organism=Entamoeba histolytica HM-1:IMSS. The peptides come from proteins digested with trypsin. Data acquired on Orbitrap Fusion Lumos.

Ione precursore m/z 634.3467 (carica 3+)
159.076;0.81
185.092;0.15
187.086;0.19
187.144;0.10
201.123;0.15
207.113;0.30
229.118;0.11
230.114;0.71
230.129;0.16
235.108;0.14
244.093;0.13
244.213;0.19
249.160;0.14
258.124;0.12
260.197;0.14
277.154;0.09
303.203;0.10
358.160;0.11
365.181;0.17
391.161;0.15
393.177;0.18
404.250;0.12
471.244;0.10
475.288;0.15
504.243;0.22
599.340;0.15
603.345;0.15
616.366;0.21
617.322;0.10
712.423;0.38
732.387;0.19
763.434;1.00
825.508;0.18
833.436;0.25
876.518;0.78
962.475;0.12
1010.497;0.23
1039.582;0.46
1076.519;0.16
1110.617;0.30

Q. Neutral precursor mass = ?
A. Result 1900.018 Da; calc: (m/z − 1.00728) × 3.

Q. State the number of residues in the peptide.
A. Length: 17 residues.

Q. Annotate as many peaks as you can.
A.
| m/z | ion |
|---|---|
| 303.203 | y3 +GVK |
| 404.250 | y4 +T |
| 475.288 | y5 +A |
| 603.345 | y6 +Q |
| 732.387 | y7 +E |
| 833.436 | y8 +T |
| 962.475 | y9 +E |
| 1076.519 | y10 +N |
| 599.340 | b5 |
| 712.423 | b6 +L |
| 825.508 | b7 +I |
| 358.160 | internal-LDE |
| 471.244 | internal-ILDE |

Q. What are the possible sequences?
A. KILDELINETEQATGVK
Estimated probability: 99%
Likely also present: SAAYIFNEILK, 2+, precursor 634.85. Ions: b2 159.076, b3 230.114, y2 260.197, b4 393.177, y5 616.366, y6 763.434, y7 876.518, y8 1039.582, y9 1110.617